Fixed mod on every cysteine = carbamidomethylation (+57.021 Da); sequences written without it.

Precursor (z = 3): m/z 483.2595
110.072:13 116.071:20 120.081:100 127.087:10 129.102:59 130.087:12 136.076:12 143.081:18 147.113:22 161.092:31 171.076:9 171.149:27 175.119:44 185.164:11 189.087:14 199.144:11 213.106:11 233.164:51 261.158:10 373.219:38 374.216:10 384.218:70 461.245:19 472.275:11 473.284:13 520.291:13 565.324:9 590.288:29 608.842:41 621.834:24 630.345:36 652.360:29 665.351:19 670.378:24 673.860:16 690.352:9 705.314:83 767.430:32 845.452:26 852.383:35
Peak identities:
120.081	immonium F
175.119	y1
373.219	y3
630.345	y10++
161.092	a2
845.452	y7
621.834	y10-NH3++
665.351	y11-NH3++
673.860	y11++
189.087	b2
520.291	y4
171.076	b2-H2O
Proposed peptide: TSSK(carb)RPEVFPTR
Probability correct: 0.70
Neutral mass: 1446.757 Da

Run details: The sample was sourced from Dreissena polymorpha. Digestion enzyme: trypsin. The peptides were measured on Q Exactive.